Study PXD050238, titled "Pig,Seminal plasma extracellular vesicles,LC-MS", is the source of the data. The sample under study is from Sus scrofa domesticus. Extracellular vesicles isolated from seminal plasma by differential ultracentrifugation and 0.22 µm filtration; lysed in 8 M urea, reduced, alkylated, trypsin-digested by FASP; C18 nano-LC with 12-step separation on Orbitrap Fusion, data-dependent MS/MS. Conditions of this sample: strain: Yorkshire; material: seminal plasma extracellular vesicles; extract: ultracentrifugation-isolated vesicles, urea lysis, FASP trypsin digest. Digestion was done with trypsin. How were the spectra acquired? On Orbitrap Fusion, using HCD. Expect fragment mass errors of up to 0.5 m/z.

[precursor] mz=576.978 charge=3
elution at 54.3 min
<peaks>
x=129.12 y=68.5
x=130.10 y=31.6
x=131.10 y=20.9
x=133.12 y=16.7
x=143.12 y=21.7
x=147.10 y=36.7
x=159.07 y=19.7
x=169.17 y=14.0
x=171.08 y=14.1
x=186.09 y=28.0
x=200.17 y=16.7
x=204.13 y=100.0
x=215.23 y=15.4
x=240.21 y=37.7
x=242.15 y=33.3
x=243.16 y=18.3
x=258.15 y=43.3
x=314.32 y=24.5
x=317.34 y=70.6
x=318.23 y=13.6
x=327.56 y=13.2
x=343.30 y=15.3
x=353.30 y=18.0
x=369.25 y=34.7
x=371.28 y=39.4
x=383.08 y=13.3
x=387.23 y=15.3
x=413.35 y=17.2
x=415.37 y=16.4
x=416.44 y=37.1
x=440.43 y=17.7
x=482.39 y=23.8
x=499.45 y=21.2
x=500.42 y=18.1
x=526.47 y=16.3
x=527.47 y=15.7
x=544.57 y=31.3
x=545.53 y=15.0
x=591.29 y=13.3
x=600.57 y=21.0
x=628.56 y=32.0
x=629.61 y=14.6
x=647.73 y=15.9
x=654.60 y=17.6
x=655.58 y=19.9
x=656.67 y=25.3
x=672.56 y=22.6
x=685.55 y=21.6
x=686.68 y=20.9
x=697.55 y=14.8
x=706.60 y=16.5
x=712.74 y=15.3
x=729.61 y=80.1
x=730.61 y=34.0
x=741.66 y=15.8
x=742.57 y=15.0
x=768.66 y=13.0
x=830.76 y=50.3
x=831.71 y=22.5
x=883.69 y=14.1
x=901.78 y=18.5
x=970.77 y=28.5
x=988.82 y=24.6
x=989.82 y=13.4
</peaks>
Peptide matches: {"AGLEQELSATGQQVLGK": "secure"}
Calculated mass: 1727.9054 Da; Explained intensity: 54%; Backbone bonds with an ion: 15 of 16; Neutral mass: 1727.912 Da; Residues the ladder does not order: A1-G2
Matched peaks: 129.12 -> b2; 147.10 -> y1; 204.13 -> y2; 242.15 -> b3; 317.34 -> y3; 353.30 -> b4-H2O; 371.28 -> b4; 416.44 -> y4; 482.39 -> b5-NH3; 499.45 -> b5; 526.47 -> y5-H2O; 544.57 -> y5; 545.53 -> y5 M+1; 628.56 -> b6; 629.61 -> b6 M+1; 654.60 -> y6-H2O; 655.58 -> y6-NH3; 672.56 -> y6; 729.61 -> y7; 730.61 -> y7 M+1; 741.66 -> b7; 830.76 -> y8; 831.71 -> y8 M+1; 901.78 -> y9; 988.82 -> y10; 989.82 -> y10 M+1